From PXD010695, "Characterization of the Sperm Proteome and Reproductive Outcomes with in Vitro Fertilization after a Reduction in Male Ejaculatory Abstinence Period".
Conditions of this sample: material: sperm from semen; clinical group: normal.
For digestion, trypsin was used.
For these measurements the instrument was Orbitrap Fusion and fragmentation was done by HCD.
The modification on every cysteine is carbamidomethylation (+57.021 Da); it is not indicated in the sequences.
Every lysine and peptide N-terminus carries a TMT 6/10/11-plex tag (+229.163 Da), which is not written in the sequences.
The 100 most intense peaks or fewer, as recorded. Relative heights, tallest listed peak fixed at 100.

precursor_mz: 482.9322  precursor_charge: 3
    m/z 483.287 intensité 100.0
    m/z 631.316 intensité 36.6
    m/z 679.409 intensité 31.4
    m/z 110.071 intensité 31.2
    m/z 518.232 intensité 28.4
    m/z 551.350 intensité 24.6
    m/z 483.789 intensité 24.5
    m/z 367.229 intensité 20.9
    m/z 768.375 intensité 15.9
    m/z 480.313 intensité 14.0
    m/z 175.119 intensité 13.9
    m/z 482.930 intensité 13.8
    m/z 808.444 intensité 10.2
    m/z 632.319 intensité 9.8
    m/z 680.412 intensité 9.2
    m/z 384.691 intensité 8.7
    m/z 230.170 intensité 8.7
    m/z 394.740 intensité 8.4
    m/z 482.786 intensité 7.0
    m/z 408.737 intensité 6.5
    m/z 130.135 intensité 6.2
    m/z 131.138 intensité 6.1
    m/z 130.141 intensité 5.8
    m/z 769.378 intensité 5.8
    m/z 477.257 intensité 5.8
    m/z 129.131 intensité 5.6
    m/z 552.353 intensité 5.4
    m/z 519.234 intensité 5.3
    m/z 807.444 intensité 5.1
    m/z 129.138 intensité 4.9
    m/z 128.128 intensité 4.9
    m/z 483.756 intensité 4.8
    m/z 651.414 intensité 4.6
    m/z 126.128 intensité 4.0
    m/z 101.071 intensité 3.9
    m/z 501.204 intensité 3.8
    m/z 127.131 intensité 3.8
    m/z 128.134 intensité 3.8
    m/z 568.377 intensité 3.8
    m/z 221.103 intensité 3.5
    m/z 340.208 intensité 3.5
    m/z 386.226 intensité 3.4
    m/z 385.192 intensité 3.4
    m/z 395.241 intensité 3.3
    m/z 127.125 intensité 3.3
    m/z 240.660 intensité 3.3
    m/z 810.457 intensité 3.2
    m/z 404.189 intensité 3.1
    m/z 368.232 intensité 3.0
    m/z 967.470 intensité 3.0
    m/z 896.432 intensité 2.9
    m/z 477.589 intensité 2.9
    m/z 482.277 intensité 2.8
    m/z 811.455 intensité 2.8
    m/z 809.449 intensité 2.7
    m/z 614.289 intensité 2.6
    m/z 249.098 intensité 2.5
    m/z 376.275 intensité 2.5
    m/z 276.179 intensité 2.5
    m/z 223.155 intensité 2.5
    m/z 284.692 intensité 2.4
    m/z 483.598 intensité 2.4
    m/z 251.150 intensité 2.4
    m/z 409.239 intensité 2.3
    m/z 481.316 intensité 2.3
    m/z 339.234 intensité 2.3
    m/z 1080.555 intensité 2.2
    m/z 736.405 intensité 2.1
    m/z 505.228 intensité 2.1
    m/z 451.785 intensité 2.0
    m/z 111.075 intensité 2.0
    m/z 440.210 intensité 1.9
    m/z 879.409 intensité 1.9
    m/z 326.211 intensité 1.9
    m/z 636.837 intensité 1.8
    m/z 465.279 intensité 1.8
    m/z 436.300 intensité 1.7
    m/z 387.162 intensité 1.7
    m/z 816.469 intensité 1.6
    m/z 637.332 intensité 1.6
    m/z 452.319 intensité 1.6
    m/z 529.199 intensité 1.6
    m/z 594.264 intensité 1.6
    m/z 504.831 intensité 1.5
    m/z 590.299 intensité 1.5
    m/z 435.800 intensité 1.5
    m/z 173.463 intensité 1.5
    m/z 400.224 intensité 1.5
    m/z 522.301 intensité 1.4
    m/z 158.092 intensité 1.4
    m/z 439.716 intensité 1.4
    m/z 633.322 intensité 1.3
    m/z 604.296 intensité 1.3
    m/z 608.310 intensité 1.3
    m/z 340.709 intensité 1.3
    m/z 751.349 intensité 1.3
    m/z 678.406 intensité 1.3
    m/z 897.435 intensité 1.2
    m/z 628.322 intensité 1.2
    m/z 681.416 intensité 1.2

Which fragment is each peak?
175.12 [y(1)], 404.19 [y(3)], 518.23 [y(4)], 631.32 [y(5)], 768.38 [y(6)], 384.69 [y(6)^2+], 896.43 [y(7)], 967.47 [y(8)], 1080.56 [y(9)], 367.23 [b(1)], 480.31 [b(2)], 240.66 [b(2)^2+], 551.35 [b(3)], 276.18 [b(3)^2+], 679.41 [b(4)], 340.21 [b(4)^2+], 816.47 [b(5)], 408.74 [b(5)^2+], 465.28 [b(6)^2+], 522.30 [b(7)^2+], 636.84 [b(9)^2+], 158.09 [y(1)-NH3], 387.16 [y(3)-NH3], 501.20 [y(4)-NH3], 614.29 [y(5)-NH3], 751.35 [y(6)-NH3], 879.41 [y(7)-NH3], 439.72 [y(7)-H2O^2+], 440.21 [y(7)-NH3^2+], 400.22 [b(5)-NH3^2+], 628.32 [b(9)-NH3^2+], 339.23 [a(1)], 452.32 [a(2)], 651.41 [a(4)], 477.26 [p-NH3^3+], 482.93 [p^3+], 223.16 [internal HL-CO], 251.15 [internal HL], 101.07 [imm(Q)], 110.07 [imm(H)], 230.17 [intact tag], 126.13 [reporter ion], 127.13 [reporter ion], 127.13 [reporter ion], 128.13 [reporter ion], 128.13 [reporter ion], 129.13 [reporter ion], 129.14 [reporter ion], 130.14 [reporter ion], 130.14 [reporter ion], 131.14 [reporter ion], 111.08 [imm(H) 13C], 340.71 [b(4)^2+ 13C], 368.23 [b(1) 13C], 385.19 [y(6)^2+ 13C], 409.24 [b(5)^2+ 13C], 477.59 [p-NH3^3+ 13C], 481.32 [b(2) 13C], 519.23 [y(4) 13C], 552.35 [b(3) 13C], 632.32 [y(5) 13C], 633.32 [y(5) 13C2], 637.33 [b(9)^2+ 13C], 680.41 [b(4) 13C], 681.42 [b(4) 13C2], 769.38 [y(6) 13C], 897.44 [y(7) 13C]

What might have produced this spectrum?
HLAQHLNNDR (99%)

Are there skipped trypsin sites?
The peptide contains none.